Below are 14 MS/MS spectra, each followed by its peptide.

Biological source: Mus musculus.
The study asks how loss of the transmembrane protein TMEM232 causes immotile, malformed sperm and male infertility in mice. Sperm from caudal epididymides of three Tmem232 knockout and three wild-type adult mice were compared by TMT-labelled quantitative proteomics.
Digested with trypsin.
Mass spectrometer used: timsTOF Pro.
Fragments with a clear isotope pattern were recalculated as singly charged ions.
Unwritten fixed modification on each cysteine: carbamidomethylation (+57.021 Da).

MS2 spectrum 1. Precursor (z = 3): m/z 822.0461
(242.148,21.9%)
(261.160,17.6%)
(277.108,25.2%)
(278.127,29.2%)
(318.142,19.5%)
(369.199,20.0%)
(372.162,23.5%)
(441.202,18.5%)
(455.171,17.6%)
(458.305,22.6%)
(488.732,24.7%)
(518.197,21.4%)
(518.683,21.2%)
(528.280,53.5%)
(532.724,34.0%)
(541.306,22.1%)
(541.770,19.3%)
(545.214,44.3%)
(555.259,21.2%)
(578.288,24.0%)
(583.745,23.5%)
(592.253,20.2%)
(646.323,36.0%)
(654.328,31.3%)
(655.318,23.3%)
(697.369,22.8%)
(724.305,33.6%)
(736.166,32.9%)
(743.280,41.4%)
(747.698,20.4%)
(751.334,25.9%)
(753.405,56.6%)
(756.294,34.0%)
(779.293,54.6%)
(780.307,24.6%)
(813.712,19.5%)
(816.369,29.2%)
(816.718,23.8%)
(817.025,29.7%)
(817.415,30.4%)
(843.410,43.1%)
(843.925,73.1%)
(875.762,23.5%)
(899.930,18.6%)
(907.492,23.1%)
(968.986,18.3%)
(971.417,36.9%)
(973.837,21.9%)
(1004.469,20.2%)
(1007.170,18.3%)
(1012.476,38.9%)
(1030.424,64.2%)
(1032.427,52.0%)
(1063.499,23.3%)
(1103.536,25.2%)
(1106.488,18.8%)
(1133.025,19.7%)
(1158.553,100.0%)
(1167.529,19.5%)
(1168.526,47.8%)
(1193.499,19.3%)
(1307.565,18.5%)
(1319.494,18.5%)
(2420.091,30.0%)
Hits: {"CPASFSEPPGYIFEEVDAVGHR": "fairly confident"}
PTMs: only the fixed ones | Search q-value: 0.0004 | Organism: Mus musculus
Assignments:
y10: 1158.553
b10: 1030.424
y7: 753.405
b7: 779.293
internal PPGYI: 528.280
b5-H2O: 545.214
y15++: 843.410
y6: 654.328
precursor-NH3+++: 816.369
y3: 369.199
internal PGY: 318.142
b11: 1193.499

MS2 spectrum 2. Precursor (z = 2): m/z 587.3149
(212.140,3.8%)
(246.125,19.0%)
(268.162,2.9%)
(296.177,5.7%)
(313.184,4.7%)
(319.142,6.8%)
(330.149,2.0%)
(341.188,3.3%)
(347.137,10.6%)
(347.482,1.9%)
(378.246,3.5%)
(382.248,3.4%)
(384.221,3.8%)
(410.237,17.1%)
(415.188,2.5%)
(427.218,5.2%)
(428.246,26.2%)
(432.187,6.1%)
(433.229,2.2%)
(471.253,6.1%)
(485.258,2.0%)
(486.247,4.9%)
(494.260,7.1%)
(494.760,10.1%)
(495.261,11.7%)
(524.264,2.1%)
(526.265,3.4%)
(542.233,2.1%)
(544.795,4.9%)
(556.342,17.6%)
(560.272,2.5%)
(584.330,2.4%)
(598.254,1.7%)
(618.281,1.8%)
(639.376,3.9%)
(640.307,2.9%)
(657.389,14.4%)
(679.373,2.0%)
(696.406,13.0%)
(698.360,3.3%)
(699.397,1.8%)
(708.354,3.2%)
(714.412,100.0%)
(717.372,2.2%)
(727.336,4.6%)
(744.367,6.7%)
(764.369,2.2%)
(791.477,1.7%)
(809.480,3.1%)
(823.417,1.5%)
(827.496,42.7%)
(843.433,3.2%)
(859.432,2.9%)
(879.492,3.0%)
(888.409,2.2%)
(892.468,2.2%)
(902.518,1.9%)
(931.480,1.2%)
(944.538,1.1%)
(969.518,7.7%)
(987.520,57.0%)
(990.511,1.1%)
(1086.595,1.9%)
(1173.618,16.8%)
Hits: {"SVCIGTKPSPK": "confident"}
PTMs: only the fixed ones | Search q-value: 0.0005 | Organism: Mus musculus
Assignments:
y7: 714.412
y9: 987.520
y8: 827.496
y4: 428.246
y5: 556.342
y4-H2O: 410.237
precursor: 1173.618
y6: 657.389
y7-H2O: 696.406
b3: 347.137
y9-H2O: 969.518
y9++: 494.260
a3: 319.142
internal CIGT: 432.187
y3-H2O: 313.184
y6-H2O: 639.376
internal GTKP: 384.221
b8: 843.433
y8-H2O: 809.480
y9-H2O++: 485.258
y10: 1086.595
b6: 618.281

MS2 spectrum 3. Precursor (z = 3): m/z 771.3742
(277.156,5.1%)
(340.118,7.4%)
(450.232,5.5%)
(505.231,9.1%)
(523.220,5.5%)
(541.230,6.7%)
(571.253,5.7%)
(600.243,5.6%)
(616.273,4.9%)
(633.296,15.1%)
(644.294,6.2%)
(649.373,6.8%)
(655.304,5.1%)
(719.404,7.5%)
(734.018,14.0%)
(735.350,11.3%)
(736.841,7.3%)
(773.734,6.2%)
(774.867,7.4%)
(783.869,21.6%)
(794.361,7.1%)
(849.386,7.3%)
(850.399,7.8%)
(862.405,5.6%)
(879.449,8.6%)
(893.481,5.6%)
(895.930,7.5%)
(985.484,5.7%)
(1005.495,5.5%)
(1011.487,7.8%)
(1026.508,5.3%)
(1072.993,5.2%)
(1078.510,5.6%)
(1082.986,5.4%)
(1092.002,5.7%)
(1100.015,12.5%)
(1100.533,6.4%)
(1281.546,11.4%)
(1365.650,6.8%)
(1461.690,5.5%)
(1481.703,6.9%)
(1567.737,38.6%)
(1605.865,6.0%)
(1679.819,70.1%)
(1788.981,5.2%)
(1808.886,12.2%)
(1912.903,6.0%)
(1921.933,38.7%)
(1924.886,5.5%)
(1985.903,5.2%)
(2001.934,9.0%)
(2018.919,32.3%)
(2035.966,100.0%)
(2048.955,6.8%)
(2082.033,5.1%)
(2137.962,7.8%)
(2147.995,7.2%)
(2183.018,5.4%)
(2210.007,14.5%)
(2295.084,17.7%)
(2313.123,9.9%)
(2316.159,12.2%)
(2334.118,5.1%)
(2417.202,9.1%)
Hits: {"LYNNQISNTHTFCAGPAYLK": "confident"}
PTMs: only the fixed ones | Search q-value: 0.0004 | Organism: Mus musculus
Assignments:
y18: 2035.966
y15: 1679.819
y17: 1921.933
y18-NH3: 2018.919
y14++: 783.869
b5: 633.296
y19++: 1100.015
b4: 505.231
y8: 879.449
y16-NH3++: 895.930
y7: 719.404
y14-H2O++: 774.867
b19-H2O: 2147.995
y12: 1365.650
y8-NH3: 862.405
y13-H2O: 1461.690
y9: 1026.508
b2: 277.156
b5-NH3: 616.273

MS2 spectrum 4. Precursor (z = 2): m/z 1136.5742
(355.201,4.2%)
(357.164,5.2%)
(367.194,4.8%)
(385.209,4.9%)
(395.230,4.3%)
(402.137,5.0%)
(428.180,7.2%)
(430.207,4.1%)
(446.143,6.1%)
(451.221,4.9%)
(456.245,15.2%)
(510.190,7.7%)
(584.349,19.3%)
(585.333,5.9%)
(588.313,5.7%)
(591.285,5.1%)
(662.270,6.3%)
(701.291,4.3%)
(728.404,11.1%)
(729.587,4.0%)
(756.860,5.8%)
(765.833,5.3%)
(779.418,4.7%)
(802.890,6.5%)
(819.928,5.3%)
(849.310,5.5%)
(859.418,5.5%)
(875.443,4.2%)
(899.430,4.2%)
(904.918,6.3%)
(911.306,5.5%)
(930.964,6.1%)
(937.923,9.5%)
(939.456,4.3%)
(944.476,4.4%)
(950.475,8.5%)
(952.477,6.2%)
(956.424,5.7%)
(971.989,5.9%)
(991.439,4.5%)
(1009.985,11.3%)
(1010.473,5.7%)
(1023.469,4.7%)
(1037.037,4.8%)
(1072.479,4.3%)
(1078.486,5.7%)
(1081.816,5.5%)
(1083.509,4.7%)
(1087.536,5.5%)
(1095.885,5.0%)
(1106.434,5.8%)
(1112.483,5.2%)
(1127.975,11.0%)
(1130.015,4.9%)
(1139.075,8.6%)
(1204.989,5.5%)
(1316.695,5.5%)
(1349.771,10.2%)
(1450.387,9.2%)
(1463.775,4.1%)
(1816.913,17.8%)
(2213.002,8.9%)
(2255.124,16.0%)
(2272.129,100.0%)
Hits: {"EALAAPMQSGPGSFTVGSPAQLR": "fairly confident"}
PTMs: none | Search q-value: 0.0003 | Organism: Mus musculus
Assignments:
precursor: 2272.129
y5: 584.349
y18: 1816.913
b5: 456.245
y7: 728.404
y13: 1316.695
b4: 385.209
b4-H2O: 367.194
y19++: 944.476
b9: 899.430

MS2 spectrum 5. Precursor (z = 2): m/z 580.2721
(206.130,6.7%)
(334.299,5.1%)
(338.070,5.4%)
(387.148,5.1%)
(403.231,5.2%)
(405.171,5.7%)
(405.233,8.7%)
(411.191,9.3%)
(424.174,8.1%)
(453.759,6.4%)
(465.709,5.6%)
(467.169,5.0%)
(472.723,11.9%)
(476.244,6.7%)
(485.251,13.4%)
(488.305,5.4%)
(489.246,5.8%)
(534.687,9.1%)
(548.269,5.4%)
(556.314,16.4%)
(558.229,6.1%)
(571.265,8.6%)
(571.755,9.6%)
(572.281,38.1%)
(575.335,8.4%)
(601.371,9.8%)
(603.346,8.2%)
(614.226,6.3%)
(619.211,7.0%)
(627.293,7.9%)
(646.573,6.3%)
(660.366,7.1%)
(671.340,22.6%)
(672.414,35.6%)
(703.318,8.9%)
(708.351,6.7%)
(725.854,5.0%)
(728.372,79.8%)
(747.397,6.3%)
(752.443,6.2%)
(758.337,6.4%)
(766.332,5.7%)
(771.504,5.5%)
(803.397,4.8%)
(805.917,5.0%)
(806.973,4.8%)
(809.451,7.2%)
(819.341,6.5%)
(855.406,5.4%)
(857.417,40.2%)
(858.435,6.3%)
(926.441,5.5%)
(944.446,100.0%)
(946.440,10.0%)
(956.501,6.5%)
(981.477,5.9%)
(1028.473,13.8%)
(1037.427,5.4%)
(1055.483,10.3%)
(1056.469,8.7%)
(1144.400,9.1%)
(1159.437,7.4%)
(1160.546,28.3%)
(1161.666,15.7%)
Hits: {"NTSEGVSYFR": "confident"}
PTMs: none | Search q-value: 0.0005 | Organism: Mus musculus
Assignments:
y8: 944.446
y6: 728.372
y7: 857.417
y4: 572.281
y9-NH3: 1028.473
y3: 485.251
y8++: 472.723
precursor-NH3++: 571.755
precursor-H2O++: 571.265
y8-H2O: 926.441

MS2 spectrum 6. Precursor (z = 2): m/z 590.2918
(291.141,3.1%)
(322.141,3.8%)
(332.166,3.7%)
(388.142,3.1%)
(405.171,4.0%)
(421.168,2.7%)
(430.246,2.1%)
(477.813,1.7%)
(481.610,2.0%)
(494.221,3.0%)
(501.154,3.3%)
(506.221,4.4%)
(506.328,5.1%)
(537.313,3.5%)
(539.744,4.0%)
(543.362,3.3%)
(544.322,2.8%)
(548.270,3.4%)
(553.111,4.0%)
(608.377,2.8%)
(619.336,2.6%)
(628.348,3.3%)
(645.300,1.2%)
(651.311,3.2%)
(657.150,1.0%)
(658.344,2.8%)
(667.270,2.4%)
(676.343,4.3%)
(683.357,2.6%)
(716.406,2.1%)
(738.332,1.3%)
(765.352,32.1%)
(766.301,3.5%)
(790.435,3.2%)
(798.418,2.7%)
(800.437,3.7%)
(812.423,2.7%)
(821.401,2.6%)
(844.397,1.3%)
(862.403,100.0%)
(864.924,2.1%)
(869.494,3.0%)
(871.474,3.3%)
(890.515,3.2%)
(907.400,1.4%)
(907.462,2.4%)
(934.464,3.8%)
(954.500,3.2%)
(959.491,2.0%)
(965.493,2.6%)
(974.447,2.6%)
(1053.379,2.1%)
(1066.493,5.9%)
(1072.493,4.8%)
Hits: {"LGFPGGFVDDR": "confident"}
PTMs: none | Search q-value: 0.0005 | Organism: Mus musculus
Assignments:
y8: 862.403
y7: 765.352
y10: 1066.493
b7: 676.343
y3: 405.171
y5: 651.311
y3-NH3: 388.142
y8-H2O: 844.397

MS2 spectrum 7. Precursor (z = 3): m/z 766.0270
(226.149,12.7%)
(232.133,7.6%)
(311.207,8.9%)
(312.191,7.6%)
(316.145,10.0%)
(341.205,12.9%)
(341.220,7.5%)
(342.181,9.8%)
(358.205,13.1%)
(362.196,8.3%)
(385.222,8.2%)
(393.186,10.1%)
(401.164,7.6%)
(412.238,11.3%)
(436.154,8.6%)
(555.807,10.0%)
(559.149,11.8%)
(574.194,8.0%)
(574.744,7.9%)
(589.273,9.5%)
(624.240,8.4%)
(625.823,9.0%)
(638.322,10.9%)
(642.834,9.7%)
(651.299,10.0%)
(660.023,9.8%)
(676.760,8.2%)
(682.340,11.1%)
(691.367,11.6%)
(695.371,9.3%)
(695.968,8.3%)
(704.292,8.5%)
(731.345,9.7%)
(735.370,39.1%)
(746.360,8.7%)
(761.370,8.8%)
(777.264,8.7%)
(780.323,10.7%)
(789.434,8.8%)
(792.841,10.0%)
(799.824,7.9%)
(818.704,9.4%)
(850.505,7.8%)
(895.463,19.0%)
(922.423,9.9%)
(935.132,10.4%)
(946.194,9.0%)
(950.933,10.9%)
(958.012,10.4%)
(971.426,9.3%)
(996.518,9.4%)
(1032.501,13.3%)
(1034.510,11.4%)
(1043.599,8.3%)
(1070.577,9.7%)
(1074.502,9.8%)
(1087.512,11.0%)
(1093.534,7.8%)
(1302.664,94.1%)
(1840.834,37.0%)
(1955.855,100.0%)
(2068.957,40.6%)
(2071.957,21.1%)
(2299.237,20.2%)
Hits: {"NLIDSMDQEAFHGFSFVNPK": "fairly confident"}
PTMs: none | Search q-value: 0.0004 | Organism: Mus musculus
Assignments:
y17: 1955.855
y18: 2068.957
y16: 1840.834
y8: 895.463
y3: 358.205
y6: 691.367
y11++: 625.823
b3: 341.220

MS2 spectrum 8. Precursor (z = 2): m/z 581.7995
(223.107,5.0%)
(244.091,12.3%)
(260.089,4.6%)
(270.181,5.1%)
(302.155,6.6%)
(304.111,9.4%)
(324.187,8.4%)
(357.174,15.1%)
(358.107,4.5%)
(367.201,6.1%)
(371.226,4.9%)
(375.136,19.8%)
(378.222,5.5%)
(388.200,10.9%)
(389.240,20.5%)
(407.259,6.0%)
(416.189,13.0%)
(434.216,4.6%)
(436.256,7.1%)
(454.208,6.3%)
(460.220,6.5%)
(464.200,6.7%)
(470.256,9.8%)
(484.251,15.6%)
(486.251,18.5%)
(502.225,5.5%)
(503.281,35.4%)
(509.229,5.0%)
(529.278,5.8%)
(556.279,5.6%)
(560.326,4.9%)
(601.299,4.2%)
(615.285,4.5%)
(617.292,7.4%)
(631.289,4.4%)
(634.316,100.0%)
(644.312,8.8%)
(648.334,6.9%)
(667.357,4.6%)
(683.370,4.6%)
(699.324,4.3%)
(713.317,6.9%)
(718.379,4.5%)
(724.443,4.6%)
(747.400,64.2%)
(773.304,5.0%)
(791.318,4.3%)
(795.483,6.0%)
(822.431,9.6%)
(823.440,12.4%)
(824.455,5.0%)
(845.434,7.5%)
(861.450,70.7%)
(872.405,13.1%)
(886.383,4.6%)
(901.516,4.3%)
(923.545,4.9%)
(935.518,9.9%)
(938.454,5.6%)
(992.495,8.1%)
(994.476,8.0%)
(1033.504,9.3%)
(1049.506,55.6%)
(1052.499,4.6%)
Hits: {"LGMNLMNELK": "confident"}
PTMs: none | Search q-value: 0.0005 | Organism: Mus musculus
Assignments:
y5: 634.316
y7: 861.450
y6: 747.400
y9: 1049.506
y4: 503.281
y3: 389.240
y4-NH3: 486.251
internal NEL: 357.174
b4: 416.189
internal NE: 244.091
a4: 388.200
y8: 992.495
y5-NH3: 617.292
b3: 302.155
b5: 529.278
y3-H2O: 371.226
b8-NH3: 886.383

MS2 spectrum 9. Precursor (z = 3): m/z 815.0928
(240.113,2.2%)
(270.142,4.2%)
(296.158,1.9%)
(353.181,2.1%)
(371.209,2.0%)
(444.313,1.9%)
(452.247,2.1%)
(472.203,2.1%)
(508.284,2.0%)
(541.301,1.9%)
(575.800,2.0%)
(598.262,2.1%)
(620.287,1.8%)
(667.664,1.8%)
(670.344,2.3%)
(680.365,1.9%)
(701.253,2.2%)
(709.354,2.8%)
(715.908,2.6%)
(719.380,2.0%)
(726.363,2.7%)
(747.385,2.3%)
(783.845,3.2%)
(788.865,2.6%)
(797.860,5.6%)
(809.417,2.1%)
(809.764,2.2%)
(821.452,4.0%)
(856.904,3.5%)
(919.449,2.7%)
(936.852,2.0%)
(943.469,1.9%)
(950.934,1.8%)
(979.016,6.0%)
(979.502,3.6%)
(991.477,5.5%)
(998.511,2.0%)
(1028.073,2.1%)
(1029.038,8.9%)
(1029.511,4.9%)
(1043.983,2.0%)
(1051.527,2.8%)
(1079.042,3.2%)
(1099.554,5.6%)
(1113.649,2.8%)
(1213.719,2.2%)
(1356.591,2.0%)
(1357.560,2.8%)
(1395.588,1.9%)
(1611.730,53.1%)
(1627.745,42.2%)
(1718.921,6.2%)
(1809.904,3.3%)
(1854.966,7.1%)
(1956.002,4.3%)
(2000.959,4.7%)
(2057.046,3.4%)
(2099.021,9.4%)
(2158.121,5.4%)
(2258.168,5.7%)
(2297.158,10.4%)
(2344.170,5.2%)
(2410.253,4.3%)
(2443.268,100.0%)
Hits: {"VSTVTTHSSDSEVPSRVTEVVVK": "fairly confident"}
PTMs: none | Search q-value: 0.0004 | Organism: Mus musculus
Assignments:
precursor: 2443.268
b22: 2297.158
b20: 2099.021
y19++: 1029.038
y17: 1854.966
b21++: 1099.554
b19-H2O++: 991.477
y22: 2344.170
y18: 1956.002
b3-H2O: 270.142
y19: 2057.046
y10: 1113.649
precursor-NH3+++: 809.417
y20+++: 719.380
y4: 444.313

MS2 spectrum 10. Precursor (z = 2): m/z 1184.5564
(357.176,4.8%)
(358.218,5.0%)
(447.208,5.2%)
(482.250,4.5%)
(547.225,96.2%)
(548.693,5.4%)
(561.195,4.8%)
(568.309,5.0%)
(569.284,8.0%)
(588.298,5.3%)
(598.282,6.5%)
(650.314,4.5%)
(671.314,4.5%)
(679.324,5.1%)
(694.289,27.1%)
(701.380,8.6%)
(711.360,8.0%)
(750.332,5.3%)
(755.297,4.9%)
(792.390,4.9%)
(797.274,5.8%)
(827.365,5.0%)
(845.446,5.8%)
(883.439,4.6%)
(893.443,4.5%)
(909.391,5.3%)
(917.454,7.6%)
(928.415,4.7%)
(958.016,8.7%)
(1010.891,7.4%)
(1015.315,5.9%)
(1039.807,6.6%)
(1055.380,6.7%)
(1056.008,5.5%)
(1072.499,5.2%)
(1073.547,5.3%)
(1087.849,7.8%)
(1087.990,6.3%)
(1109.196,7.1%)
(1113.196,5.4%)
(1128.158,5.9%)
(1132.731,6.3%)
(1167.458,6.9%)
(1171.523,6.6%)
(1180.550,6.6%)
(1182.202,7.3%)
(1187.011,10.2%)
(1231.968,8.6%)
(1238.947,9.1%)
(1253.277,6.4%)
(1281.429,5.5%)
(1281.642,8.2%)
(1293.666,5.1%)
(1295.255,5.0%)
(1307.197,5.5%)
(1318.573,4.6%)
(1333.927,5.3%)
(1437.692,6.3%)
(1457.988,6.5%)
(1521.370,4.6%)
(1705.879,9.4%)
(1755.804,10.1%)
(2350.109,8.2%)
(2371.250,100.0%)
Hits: {"SLGIENPVCQVSNYLFPDCR": "fairly confident"}
PTMs: only the fixed ones | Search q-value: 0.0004 | Organism: Mus musculus
Assignments:
y4: 547.225
y5: 694.289
b7: 711.360
y9: 1171.523
b11-NH3: 1180.550
internal IEN: 357.176
internal PVCQVS: 671.314
b5-H2O: 482.250

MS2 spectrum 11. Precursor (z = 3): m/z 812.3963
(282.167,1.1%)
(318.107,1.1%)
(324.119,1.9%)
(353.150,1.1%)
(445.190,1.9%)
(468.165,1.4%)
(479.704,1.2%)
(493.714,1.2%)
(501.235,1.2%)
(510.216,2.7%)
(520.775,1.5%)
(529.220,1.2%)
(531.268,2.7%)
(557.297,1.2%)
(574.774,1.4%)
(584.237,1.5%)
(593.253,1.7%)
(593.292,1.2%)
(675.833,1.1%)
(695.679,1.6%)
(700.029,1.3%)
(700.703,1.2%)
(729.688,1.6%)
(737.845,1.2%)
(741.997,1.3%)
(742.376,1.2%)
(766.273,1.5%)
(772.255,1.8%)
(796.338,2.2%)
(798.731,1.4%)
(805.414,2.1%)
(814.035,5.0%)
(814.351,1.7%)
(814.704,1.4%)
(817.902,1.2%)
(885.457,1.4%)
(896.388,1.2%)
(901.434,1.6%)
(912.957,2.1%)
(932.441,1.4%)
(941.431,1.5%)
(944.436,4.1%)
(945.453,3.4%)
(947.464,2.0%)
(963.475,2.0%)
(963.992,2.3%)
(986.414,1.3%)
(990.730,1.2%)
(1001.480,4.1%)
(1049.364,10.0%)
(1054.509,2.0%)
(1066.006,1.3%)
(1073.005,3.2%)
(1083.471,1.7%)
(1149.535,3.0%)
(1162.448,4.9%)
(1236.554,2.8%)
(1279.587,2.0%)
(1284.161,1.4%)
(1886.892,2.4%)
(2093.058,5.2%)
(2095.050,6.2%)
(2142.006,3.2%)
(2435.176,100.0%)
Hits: {"(-17.03)-QTEPATSKCPIGKLCCVLDFK": "fairly confident"}
PTMs: cyclisation to pyroglutamate on the N-terminus | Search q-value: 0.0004 | Organism: Mus musculus
Assignments:
precursor: 2435.176
b19: 2142.006
b12-NH3: 1236.554
b5: 510.216
y13++: 805.414
y15++: 912.957
y16++: 963.475
y8: 1054.509
b3-H2O: 324.119
b6-H2O: 593.253
b10: 1083.471
y7: 941.431
b9: 986.414
b9++: 493.714

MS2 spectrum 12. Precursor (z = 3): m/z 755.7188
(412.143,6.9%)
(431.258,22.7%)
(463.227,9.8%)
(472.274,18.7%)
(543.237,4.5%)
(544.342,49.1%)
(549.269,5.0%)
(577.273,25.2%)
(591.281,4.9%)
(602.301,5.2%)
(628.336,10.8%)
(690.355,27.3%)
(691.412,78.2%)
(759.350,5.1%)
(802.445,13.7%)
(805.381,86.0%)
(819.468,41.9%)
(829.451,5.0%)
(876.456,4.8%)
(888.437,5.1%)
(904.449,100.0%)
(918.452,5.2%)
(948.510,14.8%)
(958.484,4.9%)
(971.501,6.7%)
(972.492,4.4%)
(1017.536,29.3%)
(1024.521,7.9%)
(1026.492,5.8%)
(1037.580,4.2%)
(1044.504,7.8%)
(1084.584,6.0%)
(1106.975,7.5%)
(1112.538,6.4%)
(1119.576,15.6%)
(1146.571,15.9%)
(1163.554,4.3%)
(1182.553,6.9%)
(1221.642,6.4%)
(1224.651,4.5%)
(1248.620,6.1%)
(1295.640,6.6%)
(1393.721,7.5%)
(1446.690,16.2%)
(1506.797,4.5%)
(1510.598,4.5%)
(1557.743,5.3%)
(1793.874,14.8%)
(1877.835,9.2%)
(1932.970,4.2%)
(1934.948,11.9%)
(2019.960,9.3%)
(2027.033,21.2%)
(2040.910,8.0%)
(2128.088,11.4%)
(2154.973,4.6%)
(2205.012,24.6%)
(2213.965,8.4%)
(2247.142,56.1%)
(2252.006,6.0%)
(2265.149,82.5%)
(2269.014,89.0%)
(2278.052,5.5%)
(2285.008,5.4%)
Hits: {"HTGFFGLFHHIVLGDDPEVK": "fairly confident"}
PTMs: none | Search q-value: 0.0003 | Organism: Mus musculus
Assignments:
precursor: 2265.149
y18: 2027.033
y4: 472.274
b16: 1793.874
y19: 2128.088
b18: 2019.960
b9: 1044.504
b12: 1393.721
y9: 971.501
y11: 1221.642
y10: 1084.584
b9-H2O: 1026.492
b16-H2O++: 888.437
y7: 759.350
b10++: 591.281
b13: 1506.797
b10-H2O: 1163.554

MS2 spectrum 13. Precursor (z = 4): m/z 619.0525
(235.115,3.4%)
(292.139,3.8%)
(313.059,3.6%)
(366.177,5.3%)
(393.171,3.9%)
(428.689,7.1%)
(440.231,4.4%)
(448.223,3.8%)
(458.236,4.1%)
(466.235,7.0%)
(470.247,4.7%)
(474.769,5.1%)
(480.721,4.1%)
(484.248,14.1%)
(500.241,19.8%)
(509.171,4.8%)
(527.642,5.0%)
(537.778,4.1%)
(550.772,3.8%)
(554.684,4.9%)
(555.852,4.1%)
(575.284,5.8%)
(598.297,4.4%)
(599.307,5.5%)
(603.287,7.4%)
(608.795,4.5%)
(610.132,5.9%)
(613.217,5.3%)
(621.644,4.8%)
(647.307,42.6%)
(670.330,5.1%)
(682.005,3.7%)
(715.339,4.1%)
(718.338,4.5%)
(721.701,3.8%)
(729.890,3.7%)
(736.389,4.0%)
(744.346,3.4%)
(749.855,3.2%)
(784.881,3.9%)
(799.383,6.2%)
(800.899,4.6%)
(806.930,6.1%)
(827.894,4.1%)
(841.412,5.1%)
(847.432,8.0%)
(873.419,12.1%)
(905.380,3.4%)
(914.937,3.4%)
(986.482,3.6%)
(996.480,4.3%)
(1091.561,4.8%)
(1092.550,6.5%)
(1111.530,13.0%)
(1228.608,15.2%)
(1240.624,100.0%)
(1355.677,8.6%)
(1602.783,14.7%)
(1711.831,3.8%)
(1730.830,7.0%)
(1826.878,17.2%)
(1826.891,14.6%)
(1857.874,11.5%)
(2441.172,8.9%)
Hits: {"ERPTYPELMQHPFFTVHESK": "fairly confident"}
PTMs: none | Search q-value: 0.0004 | Organism: Mus musculus
Assignments:
b5: 647.307
y4: 500.241
y10: 1228.608
y15: 1826.891
b4: 484.248
b18-H2O++: 1111.530
b7: 873.419
b15-NH3: 1857.874
y7: 847.432
b7-NH3++: 428.689
b4-H2O: 466.235
y5: 599.307
b3-NH3: 366.177
y11-NH3++: 670.330
y9: 1091.561
y13++: 800.899
y14-H2O: 1711.831
b8: 986.482
y12++: 744.346

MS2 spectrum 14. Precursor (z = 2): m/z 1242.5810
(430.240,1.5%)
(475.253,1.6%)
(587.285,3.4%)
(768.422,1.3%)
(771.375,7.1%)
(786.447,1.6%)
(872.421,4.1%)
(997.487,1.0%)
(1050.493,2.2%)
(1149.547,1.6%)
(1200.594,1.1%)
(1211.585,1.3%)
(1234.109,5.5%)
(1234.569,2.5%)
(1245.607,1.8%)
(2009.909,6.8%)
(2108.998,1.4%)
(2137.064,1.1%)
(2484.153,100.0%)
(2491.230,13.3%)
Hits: {"FIDVPTLCEM(+15.99)LNYTPSPSNNR": "fairly confident"}
PTMs: oxidation on M10 | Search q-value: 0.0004 | Organism: Mus musculus
Assignments:
precursor: 2484.153
y7: 771.375
y17: 2009.909
y8: 872.421
y5: 587.285
y11-NH3: 1245.607
y10: 1149.547
b4: 475.253
b7: 786.447
y18: 2108.998
b7-H2O: 768.422